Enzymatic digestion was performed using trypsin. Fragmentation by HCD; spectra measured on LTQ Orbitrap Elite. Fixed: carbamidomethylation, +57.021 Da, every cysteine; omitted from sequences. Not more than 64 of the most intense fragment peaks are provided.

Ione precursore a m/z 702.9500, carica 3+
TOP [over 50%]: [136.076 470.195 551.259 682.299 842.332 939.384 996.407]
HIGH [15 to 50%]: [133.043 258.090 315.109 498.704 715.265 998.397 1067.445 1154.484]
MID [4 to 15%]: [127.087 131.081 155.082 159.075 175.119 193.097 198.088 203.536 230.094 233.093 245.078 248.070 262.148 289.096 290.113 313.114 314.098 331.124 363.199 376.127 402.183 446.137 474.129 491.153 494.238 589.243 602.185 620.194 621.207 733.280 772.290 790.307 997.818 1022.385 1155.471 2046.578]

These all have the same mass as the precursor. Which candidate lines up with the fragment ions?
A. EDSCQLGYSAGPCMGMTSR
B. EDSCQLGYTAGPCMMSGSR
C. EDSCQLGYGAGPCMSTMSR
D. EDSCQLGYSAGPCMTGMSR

A = EDSCQLGYSAGPCMGMTSR. Ion types: b and y; matched: 17 for A, 7 for B, 8 for C and 15 for D.

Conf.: confident
Assignments: 551.259 (y5) | 682.299 (y6) | 470.195 (y8++) | 939.384 (y8) | 996.407 (y9) | 842.332 (y7) | 136.076 (imm Y) | 315.109 (int(GPC)) | 498.704 (y9++) | 133.043 (imm C(cam)) | 258.090 (int(PC)) | 1067.445 (y10) | 1154.484 (y11) | 715.265 (b6-H2O) | 230.094 (int(PC-CO)) | 289.096 (int(CQ)) | 602.185 (b5-H2O) | 376.127 (int(SCQ)) | 363.199 (y3) | 474.129 (b4-H2O) | 790.307 (b7) | 494.238 (y4) | 127.087 (int(GP-CO)) | 314.098 (b3-H2O) | 175.119 (y1) | 620.194 (b5) | 772.290 (b7-H2O) | 733.280 (b6) | 262.148 (y2) | 131.081 (int(SA-CO)) | 155.082 (int(GP)) | 245.078 (b2) | 1022.385 (b9-H2O) | 402.183 (int(CQL)) | 159.075 (int(SA)) | 248.070 (int(SC)) | 491.153 (int(DSCQ))